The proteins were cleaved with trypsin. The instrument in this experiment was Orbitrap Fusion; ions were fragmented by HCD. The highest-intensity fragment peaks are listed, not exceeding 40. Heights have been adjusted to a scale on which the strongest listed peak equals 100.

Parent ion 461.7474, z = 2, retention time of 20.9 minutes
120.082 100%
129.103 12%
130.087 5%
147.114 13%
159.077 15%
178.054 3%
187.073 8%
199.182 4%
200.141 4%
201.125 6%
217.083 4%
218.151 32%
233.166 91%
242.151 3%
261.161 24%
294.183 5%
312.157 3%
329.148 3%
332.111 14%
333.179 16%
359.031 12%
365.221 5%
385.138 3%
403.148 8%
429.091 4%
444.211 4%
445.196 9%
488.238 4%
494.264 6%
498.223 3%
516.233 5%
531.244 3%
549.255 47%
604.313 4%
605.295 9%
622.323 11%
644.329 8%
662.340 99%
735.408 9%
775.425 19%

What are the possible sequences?
FLLSEDAK (99%)

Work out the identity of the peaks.
imm. F 120.082; y1-H2O 129.103; y1-NH3 130.087; y1 147.114; internal-DA-CO 159.077; internal-DA 187.073; y2-H2O 200.141; y2-NH3 201.125; internal-SE 217.083; y2 218.151; a2 233.166; b2 261.161; internal-SED 332.111; y3 333.179; internal-SEDA 403.148; y4-H2O 444.211; y4-NH3 445.196; y5-H2O 531.244; y5 549.255; y6-H2O 644.329; y6 662.340; y7 775.425